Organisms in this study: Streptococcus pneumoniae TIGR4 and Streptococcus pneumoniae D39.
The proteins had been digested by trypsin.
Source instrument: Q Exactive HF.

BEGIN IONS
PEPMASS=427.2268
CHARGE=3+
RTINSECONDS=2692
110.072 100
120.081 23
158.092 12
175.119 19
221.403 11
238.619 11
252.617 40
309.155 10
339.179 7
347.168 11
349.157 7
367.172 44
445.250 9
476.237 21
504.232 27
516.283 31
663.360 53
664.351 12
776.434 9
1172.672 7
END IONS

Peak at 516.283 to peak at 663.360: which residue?
That is a gap of 147.077, so it matches phenylalanine (F) (residue mass 147.068).

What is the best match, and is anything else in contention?
HSAAHLFAQAAR
Conf.: firm

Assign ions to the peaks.
y1 175.12
y4 445.25
y5 516.28
y6 663.36
y7 776.43
b4 367.17
b5 504.23
b5^2+ 252.62
y1-17 158.09
b4-18 349.16
a4 339.18
a5 476.24
Imm-H 110.07
Imm-F 120.08

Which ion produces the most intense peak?
m/z 110.072 is identified as Imm-H, representing the immonium ion of histidine.

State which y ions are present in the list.
y1, y4, y5, y6 and y7.

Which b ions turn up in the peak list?
b4 and b5.

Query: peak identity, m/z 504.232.
m/z 504.232 represents b5, namely the first 5 residues (HSAAH), charge 1+.